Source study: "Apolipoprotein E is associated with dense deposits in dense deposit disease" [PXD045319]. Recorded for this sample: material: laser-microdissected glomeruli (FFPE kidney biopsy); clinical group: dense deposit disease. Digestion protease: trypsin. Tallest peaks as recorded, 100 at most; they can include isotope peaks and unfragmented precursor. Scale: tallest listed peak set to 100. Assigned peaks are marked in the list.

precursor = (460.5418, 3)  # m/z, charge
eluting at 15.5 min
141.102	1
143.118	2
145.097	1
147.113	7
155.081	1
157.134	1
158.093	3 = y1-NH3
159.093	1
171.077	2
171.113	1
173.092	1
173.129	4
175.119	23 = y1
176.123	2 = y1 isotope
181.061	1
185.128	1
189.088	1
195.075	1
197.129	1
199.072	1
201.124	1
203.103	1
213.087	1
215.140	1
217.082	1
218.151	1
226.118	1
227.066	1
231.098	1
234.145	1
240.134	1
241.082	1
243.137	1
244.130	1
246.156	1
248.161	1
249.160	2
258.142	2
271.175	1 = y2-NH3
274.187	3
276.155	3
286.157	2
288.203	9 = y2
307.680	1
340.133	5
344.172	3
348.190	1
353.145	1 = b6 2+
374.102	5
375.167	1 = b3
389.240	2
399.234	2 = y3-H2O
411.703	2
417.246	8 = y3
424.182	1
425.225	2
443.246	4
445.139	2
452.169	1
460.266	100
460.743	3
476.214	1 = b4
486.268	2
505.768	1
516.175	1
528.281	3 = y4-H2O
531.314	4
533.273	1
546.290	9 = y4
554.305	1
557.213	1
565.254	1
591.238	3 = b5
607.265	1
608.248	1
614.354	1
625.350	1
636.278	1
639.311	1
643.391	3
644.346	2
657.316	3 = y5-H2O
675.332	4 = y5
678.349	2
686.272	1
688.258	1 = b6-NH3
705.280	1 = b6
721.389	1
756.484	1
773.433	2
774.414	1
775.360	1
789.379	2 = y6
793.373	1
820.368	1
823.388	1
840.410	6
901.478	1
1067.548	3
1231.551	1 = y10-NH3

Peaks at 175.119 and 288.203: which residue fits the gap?
Gap of 113.084 observed, consistent with residue mass 113.084 for leucine or isoleucine (L/I).

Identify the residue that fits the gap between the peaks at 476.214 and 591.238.
Between the peaks lies a gap of 115.024, matching aspartate (D), for which the residue mass is 115.027.

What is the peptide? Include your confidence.
MKDTDNEEEIR, very high, 99%

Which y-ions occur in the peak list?
y1, y2, y3, y4, y5 and y6.

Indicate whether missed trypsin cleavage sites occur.
No cut occurred after K2, so the count is 1.

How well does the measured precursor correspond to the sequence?
Error +0.1 ppm vs. calculated m/z 460.5418.

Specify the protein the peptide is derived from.
Calmodulin-like protein 3 (CALML3, P27482), residues 77 to 87.